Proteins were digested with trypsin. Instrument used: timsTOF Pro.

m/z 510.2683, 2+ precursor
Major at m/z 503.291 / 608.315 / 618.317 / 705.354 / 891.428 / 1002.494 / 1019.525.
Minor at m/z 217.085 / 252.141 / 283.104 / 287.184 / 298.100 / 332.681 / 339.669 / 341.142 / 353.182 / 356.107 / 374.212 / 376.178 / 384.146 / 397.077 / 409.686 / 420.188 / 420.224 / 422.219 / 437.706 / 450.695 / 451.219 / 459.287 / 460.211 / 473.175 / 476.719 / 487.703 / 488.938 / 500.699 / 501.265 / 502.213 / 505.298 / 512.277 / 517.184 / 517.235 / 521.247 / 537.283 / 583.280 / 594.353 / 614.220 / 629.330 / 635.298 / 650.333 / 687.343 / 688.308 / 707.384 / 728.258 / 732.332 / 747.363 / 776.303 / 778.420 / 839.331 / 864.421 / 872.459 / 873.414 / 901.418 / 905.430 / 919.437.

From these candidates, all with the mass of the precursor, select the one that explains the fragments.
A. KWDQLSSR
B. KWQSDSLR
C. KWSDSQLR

Choice C, KWSDSQLR.

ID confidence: confident
Explained peaks: 503.291 -> y4; 618.317 -> y5; 705.354 -> y6; 353.182 -> y6(2+); 891.428 -> y7; 517.235 -> b4; 732.332 -> b6; 687.343 -> y6-H2O; 873.414 -> y7-H2O; 437.706 -> y7-NH3(2+); 287.184 -> a2; 374.212 -> a3; 501.265 -> p-H2O(2+); 1019.525 -> p